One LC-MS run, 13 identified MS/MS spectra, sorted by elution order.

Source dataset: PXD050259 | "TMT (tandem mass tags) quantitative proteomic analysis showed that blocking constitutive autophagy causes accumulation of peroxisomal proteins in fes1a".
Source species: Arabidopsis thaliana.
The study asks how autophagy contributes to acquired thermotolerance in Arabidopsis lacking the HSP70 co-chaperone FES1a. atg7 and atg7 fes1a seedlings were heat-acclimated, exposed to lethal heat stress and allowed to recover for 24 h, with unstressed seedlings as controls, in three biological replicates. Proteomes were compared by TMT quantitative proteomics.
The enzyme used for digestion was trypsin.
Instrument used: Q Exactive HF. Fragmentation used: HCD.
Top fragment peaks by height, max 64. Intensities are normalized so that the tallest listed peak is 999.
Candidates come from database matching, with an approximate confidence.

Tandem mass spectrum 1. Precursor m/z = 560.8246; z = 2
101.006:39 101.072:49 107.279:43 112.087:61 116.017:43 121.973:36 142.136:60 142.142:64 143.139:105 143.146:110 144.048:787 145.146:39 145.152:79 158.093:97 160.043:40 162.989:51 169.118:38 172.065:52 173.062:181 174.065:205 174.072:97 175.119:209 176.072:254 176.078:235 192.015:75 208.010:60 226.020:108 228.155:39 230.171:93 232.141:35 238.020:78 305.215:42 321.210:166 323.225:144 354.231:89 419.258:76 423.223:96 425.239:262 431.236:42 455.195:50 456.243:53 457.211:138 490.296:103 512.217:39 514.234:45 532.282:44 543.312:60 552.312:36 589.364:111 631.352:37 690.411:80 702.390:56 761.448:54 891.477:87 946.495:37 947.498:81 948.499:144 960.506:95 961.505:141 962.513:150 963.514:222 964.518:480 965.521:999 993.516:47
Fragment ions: 175.119 -> y1 +R | 232.141 -> y2 +G | 431.236 -> y4 +AQ | 532.282 -> y5 +T | 631.352 -> y6 +V | 702.390 -> y7 +A | 419.258 -> b1 +[TMTpro]-N | 490.296 -> b2 +A | 589.364 -> b3 +V | 690.411 -> b4 +T | 761.448 -> b5 +A | 158.093 -> y1-NH3 | 552.312 -> precursor-NH3++ | 101.072 -> Imm-Q | 112.087 -> Imm-R-NH3 | 305.215 -> whole tag
Best match: [TMTpro]-NAVTAQGR
Match probability: 0.90
Elemental formula: C40[13C]7H82N14[15N]2O15; Bond coverage: 7 of 7

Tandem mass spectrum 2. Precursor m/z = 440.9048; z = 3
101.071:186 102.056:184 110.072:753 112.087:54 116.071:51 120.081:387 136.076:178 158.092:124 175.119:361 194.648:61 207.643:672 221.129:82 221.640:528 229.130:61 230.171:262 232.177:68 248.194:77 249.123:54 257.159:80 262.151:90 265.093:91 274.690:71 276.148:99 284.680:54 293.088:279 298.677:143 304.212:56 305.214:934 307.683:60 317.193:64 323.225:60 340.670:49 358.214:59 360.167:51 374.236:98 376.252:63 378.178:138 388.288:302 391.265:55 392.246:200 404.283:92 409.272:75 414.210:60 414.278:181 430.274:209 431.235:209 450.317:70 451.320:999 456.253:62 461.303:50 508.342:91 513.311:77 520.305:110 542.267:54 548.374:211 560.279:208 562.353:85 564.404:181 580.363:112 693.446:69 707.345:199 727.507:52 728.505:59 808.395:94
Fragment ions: 175.119 -> y1 +R | 317.193 -> y3 +AA | 431.235 -> y4 +N | 560.279 -> y5 +E | 707.345 -> y6 +F | 808.395 -> y7 +T | 221.640 -> b1++ +[TMTpro]-H | 513.311 -> b2 +A | 257.159 -> b2++ | 307.683 -> b3++ +T | 158.092 -> y1-NH3 | 229.130 -> y2-NH3 | 414.210 -> y4-NH3 | 542.267 -> y5-H2O | 298.677 -> b3-H2O++ | 414.278 -> a1 | 102.056 -> Imm-E | 110.072 -> Imm-H | 112.087 -> Imm-R-NH3 | 120.081 -> Imm-F | 305.214 -> whole tag
Best match: [TMTpro]-HATFENAAR
Match probability: 0.99
Elemental formula: C51[13C]7H90N16[15N]2O17; Bond coverage: 7 of 8

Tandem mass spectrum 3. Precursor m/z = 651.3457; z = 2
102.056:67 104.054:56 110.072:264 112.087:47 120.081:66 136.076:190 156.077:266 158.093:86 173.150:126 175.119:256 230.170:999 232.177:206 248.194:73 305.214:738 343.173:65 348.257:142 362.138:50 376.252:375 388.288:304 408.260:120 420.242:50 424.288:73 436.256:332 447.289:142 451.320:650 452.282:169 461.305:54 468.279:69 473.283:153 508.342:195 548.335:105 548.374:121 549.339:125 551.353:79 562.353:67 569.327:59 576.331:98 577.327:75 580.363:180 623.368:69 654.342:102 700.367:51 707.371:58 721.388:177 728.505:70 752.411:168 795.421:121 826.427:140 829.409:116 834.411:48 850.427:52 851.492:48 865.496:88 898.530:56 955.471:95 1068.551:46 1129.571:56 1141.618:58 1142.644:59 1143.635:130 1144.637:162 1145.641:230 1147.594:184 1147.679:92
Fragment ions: 175.119 -> y1 +R | 473.283 -> y4 +INA | 834.411 -> y7 +TME | 468.279 -> b1 +[TMTpro]-Y | 569.327 -> b2 +T | 700.367 -> b3 +M | 829.409 -> b4 +E | 158.093 -> y1-NH3 | 343.173 -> y3-NH3 | 102.056 -> Imm-E | 104.054 -> Imm-M | 112.087 -> Imm-R-NH3 | 136.076 -> Imm-Y | 305.214 -> whole tag
Best match: [TMTpro]-YTMEINAR
Match probability: 0.90
Elemental formula: C50[13C]7H93N13[15N]2O17S; Bond coverage: 5 of 7

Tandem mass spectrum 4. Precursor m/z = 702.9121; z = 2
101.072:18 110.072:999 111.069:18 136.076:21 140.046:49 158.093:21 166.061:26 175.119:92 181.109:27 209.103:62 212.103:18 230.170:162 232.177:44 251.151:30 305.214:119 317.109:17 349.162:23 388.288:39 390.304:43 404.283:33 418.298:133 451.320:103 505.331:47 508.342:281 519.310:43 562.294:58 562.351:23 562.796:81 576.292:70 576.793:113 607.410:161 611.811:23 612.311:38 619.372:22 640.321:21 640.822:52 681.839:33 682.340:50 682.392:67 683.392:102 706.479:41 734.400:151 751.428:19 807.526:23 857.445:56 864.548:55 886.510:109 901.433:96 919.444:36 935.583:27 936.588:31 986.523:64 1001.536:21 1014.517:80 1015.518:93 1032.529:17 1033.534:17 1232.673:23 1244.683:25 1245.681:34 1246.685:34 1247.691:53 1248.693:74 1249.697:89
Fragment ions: 175.119 -> y1 +R | 886.510 -> y8 | 1001.536 -> y9 +D | 404.283 -> b1 +[TMTpro]-V | 519.310 -> b2 +D | 158.093 -> y1-NH3 | 101.072 -> Imm-Q | 305.214 -> whole tag
Best match: [TMTpro]-VDIQGAQTLR
Match probability: 0.90
Elemental formula: C54[13C]7H106N16[15N]2O19; Bond coverage: 3 of 9

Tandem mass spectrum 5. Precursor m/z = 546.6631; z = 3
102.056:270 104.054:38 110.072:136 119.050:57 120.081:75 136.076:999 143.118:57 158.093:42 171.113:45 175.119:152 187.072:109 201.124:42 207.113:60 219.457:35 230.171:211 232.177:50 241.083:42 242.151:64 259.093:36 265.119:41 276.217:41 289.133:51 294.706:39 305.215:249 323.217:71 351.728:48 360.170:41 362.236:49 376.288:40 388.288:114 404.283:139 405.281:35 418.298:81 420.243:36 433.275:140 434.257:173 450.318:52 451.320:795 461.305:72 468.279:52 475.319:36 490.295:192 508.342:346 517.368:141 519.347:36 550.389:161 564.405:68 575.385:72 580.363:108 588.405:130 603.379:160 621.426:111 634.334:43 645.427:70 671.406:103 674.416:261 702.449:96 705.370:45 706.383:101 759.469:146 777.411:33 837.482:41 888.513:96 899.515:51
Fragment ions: 451.320 -> y1 +K[TMTpro] | 550.389 -> y2 +V | 621.426 -> y3 +A | 404.283 -> b1 +[TMTpro]-V | 517.368 -> b2 +L | 588.405 -> b3 +A | 645.427 -> b4 +G | 702.449 -> b5 +G | 759.469 -> b6 +G | 888.513 -> b7 +E | 376.288 -> a1 | 242.151 -> internal-LAG | 102.056 -> Imm-E | 305.215 -> whole tag
Best match: [TMTpro]-VLAGGGEEAVK[TMTpro]
Match probability: 0.99
Elemental formula: C60[13C]14H126N14[15N]4O22; Bond coverage: 10 of 10

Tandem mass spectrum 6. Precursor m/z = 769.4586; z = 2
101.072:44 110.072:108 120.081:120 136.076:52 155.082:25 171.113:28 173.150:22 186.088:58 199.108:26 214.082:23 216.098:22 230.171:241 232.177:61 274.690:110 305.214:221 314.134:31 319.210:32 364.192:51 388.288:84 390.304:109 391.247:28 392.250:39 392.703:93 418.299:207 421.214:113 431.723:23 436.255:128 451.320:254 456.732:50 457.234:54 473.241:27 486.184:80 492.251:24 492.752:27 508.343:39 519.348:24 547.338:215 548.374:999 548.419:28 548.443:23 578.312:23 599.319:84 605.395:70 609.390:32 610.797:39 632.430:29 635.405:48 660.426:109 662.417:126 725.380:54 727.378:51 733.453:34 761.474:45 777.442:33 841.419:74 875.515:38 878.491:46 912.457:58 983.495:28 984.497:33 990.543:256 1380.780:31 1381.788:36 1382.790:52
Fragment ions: 451.320 -> y1 +K[TMTpro] | 548.374 -> y2 +P | 777.442 -> y4 +ND | 878.491 -> y5 +T | 418.299 -> b1 +[TMTpro]-I | 547.338 -> b2 +E | 660.426 -> b3 +I | 761.474 -> b4 +T | 875.515 -> b5 +N | 990.543 -> b6 +D | 390.304 -> a1 | 519.348 -> a2 | 632.430 -> a3 | 216.098 -> internal-TN | 305.214 -> whole tag
Best match: [TMTpro]-IEITNDPK[TMTpro]
Match probability: 0.99
Elemental formula: C56[13C]14H118N12[15N]4O21; Bond coverage: 7 of 7

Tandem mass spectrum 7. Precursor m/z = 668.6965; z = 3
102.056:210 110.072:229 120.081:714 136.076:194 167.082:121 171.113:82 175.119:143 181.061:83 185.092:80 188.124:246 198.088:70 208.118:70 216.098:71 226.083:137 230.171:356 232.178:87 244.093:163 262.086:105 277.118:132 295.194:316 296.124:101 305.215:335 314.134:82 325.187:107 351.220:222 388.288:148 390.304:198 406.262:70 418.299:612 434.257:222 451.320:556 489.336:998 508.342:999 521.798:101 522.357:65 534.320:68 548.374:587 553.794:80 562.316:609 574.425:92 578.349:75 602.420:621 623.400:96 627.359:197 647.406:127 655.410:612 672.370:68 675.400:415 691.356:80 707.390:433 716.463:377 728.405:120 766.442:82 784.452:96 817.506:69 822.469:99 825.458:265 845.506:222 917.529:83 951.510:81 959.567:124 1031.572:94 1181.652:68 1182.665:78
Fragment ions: 451.320 -> y1 +K[TMTpro] | 508.342 -> y2 +G | 655.410 -> y3 +F | 784.452 -> y4 +E | 418.299 -> b1 +[TMTpro]-I | 489.336 -> b2 +A | 602.420 -> b3 +I | 716.463 -> b4 +N | 845.506 -> b5 +E | 766.442 -> y4-H2O | 390.304 -> a1 | 574.425 -> a3 | 817.506 -> a5 | 216.098 -> internal-NE-CO | 226.083 -> internal-NE-H2O | 244.093 -> internal-NE | 262.086 -> internal-NM[Oxidation] | 277.118 -> internal-EF | 102.056 -> Imm-E | 120.081 -> Imm-F | 305.215 -> whole tag
Best match: [TMTpro]-IAINENM[Oxidation]NEFGK[TMTpro]
Match probability: 0.99
Elemental formula: C75[13C]14H144N18[15N]4O27S; Bond coverage: 9 of 11
Likely co-fragmented peptide: [TMTpro]-TATEPLNPSELPK[TMTpro], 3+, precursor 669.06. Ions: 548.374 -> y2 | 578.349 -> b3 | 707.390 -> b4 | 917.529 -> b6 | 1031.572 -> b7

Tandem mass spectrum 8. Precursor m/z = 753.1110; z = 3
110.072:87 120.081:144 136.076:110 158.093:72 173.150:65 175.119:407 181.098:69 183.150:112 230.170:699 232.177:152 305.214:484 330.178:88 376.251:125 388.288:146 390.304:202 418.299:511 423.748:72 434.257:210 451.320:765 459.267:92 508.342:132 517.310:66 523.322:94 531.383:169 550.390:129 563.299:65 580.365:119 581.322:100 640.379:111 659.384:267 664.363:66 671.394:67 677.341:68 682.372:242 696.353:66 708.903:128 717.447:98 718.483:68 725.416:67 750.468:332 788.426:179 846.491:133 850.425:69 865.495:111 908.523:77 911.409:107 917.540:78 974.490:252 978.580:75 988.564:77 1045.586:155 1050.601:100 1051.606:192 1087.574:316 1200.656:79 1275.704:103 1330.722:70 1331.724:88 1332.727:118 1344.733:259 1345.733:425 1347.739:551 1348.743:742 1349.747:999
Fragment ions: 451.320 -> y1 +K[TMTpro] | 580.365 -> y2 +E | 750.468 -> y4 +GL | 865.495 -> y5 +D | 978.580 -> y6 +L | 434.257 -> b1 +[TMTpro]-E | 563.299 -> b2 +E | 677.341 -> b3 +N | 640.379 -> b6++ +K[TMTpro]GL | 305.214 -> whole tag
Best match: [TMTpro]-EENK[TMTpro]GLLDGLEK[TMTpro]
Match probability: 0.90
Elemental formula: C81[13C]21H172N18[15N]6O31; Bond coverage: 8 of 11
Likely co-fragmented peptide: [TMTpro]-LLGEEAAGITAR, 2+, precursor 752.94. Ions: 175.119 -> y1 | 517.310 -> y5 | 531.383 -> b2 | 659.384 -> y7 | 717.447 -> b4 | 788.426 -> y8 | 846.491 -> b5 | 974.490 -> y10 | 988.564 -> b7 | 1045.586 -> b8 | 1087.574 -> y11

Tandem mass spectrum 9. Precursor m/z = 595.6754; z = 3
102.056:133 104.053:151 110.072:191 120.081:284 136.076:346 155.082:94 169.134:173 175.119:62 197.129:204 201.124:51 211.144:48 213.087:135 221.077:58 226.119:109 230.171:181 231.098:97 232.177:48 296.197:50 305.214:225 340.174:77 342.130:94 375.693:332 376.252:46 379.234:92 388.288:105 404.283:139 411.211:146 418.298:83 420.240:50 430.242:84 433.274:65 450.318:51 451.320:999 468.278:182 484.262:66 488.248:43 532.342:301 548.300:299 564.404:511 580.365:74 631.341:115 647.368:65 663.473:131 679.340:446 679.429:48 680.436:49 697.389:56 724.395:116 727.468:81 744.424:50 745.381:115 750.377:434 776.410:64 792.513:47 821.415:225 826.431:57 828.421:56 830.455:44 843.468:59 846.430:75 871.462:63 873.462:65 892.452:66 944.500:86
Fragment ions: 451.320 -> y1 +K[TMTpro] | 564.404 -> y2 +L | 663.473 -> y3 +V | 792.513 -> y4 +E | 376.252 -> b1 +[TMTpro]-A | 433.274 -> b2 +G | 548.300 -> b3 +D | 679.340 -> b4 +M | 750.377 -> b5 +A | 821.415 -> b6 +A | 892.452 -> b7 +A | 102.056 -> Imm-E | 104.053 -> Imm-M | 305.214 -> whole tag
Best match: [TMTpro]-AGDMAAATEVLK[TMTpro]
Match probability: 0.99
Elemental formula: C65[13C]14H135N15[15N]4O24S; Bond coverage: 11 of 11

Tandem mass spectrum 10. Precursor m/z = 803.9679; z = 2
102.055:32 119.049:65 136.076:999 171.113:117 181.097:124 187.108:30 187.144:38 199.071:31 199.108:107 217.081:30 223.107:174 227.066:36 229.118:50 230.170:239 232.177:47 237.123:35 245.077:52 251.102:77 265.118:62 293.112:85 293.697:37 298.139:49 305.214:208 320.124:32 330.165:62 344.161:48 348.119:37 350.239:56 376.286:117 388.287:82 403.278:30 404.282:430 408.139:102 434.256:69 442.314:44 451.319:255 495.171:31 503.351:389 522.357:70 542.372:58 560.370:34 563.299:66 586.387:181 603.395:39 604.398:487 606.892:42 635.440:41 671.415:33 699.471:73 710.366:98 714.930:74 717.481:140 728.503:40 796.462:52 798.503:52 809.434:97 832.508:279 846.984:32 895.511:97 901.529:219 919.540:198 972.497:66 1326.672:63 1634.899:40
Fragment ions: 451.319 -> y1 +K[TMTpro] | 522.357 -> y2 +A | 635.440 -> y3 +L | 798.503 -> y4 +Y | 434.256 -> b1 +[TMTpro]-E | 563.299 -> b2 +E | 710.366 -> b3 +F | 809.434 -> b4 +V | 972.497 -> b5 +Y | 102.055 -> Imm-E | 136.076 -> Imm-Y | 305.214 -> whole tag
Best match: [TMTpro]-EEFVYLAK[TMTpro]
Match probability: 0.99
Elemental formula: C64[13C]14H121N11[15N]4O20; Bond coverage: 7 of 7
Likely co-fragmented peptide: [TMTpro]-VVTIDSYEDVPTYSEESLK[TMTpro]K[TMTpro], 4+, precursor 804.44. Ions: 503.351 -> b2 | 604.398 -> b3 | 717.481 -> b4 | 832.508 -> b5 | 919.540 -> b6 | 1326.672 -> b9

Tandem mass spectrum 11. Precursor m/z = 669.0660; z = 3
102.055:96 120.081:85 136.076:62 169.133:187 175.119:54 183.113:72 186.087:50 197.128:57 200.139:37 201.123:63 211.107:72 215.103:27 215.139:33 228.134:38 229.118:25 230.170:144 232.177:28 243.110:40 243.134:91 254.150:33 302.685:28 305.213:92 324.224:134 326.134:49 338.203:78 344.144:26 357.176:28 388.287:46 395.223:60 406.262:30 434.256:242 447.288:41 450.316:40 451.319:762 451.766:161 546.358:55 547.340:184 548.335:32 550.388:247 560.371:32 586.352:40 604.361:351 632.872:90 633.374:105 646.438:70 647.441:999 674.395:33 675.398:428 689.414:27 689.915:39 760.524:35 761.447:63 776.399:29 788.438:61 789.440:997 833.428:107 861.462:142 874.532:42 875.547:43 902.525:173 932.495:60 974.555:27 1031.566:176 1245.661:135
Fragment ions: 451.319 -> y1 +K[TMTpro] | 550.388 -> y2 +V | 647.441 -> y3 +P | 324.224 -> y3++ | 760.524 -> y4 +I | 875.547 -> y5 +D | 434.256 -> b1 +[TMTpro]-E | 547.340 -> b2 +L | 604.361 -> b3 +G | 675.398 -> b4 +A | 789.440 -> b5 +N | 902.525 -> b6 +L | 1031.566 -> b7 +E | 1245.661 -> b9 +VD | 586.352 -> b3-H2O | 406.262 -> a1 | 761.447 -> a5 | 874.532 -> a6 | 169.133 -> internal-PV-CO | 186.087 -> internal-AN | 197.128 -> internal-PV | 200.139 -> internal-NL-CO | 201.123 -> internal-EV-CO | 211.107 -> internal-EV-H2O | 215.103 -> internal-VD | 215.139 -> internal-LE-CO | 228.134 -> internal-NL | 229.118 -> internal-EV | 243.110 -> internal-GAN | 243.134 -> internal-LE | 326.134 -> internal-EVD-H2O | 344.144 -> internal-EVD | 357.176 -> internal-NLE | 102.055 -> Imm-E | 305.213 -> whole tag
Best match: [TMTpro]-ELGANLEVDIPVK[TMTpro]
Match probability: 0.99
Elemental formula: C78[13C]14H155N17[15N]4O27; Bond coverage: 12 of 12

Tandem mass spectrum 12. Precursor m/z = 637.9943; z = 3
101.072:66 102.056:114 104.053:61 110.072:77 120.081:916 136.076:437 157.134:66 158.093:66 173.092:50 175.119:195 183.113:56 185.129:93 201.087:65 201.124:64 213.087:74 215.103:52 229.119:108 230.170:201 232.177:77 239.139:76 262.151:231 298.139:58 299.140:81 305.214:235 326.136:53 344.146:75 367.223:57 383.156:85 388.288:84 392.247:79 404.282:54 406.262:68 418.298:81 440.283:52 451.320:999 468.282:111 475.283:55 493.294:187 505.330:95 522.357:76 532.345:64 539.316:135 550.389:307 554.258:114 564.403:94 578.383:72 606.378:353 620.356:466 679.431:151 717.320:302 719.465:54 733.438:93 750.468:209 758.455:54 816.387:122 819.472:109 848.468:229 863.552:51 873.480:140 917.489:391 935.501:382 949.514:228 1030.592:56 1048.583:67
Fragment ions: 175.119 -> y1 +R | 262.151 -> y2 +S | 554.258 -> y4 +YE | 717.320 -> y5 +Y | 816.387 -> y6 +V | 406.262 -> b1 +[TMTpro]-T | 493.294 -> b2 +S | 606.378 -> b3 +L | 719.465 -> b4 +L | 949.514 -> b6 +DD | 158.093 -> y1-NH3 | 475.283 -> b2-H2O | 578.383 -> a3 | 344.146 -> internal-LDD | 102.056 -> Imm-E | 120.081 -> Imm-F | 136.076 -> Imm-Y | 305.214 -> whole tag
Best match: [TMTpro]-TSLLDDFVYYESR
Match probability: 0.99
Elemental formula: C81[13C]7H131N17[15N]2O28; Bond coverage: 10 of 12
Likely co-fragmented peptide: [TMTpro]-SLDLDSIIAEVK[TMTpro], 3+, precursor 637.71. Ions: 451.320 -> y1 | 505.330 -> b2 | 550.389 -> y2 | 620.356 -> b3 | 679.431 -> y3 | 733.438 -> b4 | 750.468 -> y4 | 848.468 -> b5 | 863.552 -> y5 | 935.501 -> b6 | 1048.583 -> b7

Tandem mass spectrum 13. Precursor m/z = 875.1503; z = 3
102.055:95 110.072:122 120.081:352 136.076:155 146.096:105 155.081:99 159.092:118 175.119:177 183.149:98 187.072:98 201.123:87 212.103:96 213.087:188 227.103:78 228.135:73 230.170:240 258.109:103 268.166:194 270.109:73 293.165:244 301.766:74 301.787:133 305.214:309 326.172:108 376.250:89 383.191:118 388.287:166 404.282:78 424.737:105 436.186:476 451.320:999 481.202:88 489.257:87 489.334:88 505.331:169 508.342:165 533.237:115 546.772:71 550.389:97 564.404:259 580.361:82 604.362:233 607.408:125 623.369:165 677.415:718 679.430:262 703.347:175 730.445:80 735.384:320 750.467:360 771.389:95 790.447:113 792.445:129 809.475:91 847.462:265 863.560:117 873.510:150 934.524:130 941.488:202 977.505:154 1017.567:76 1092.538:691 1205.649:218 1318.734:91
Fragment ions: 451.320 -> y1 +K[TMTpro] | 564.404 -> y2 +L | 679.430 -> y3 +D | 750.467 -> y4 +A | 863.560 -> y5 +I | 505.331 -> b2 +[TMTpro]-SL | 735.384 -> b4 +DD | 977.505 -> b6 +LE | 1092.538 -> b7 +D | 228.135 -> internal-IGG | 258.109 -> internal-AGE | 102.055 -> Imm-E | 305.214 -> whole tag
Best match: [TMTpro]-SLDDLEDIIGGAGEAIADLK[TMTpro]
Match probability: 0.90
Elemental formula: C102[13C]14H193N23[15N]4O40; Bond coverage: 9 of 19